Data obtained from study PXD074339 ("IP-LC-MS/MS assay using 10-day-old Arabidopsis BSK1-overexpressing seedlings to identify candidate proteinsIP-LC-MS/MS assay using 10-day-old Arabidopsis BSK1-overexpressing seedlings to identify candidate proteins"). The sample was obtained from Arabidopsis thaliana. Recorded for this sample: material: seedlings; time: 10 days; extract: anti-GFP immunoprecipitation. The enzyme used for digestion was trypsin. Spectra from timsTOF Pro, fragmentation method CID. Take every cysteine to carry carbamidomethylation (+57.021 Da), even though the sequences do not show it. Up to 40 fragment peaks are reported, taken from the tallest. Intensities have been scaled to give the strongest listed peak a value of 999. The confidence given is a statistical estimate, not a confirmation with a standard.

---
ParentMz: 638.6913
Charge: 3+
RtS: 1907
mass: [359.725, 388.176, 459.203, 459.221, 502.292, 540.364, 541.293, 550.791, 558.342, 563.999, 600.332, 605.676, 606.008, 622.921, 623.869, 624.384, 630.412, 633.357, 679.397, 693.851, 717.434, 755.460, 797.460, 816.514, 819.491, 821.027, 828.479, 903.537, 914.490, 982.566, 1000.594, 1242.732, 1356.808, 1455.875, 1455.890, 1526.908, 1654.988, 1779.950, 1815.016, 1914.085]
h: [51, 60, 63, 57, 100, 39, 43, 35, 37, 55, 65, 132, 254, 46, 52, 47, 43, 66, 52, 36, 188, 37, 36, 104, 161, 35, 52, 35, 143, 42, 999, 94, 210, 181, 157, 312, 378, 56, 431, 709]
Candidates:
1. VCQAVLKDPSVSKDVLR: 0.90
Modifications: only the fixed ones
Theoretical neutral mass: 1913.0404 Da
Share of listed intensity explained: 62%
Order not fixed by the main ion series: L6-D8, S12-R17
Fragment assignments: 388.176 b3; 459.203 b4; 605.676 y16³⁺; 606.008 y16³⁺ 13C; 717.434 y6; 816.514 y7; 903.537 y8; 914.490 b8; 982.566 y9-H2O; 1000.594 y9; 1356.808 y12; 1455.875 y13; 1526.908 y14; 1654.988 y15; 1815.016 y16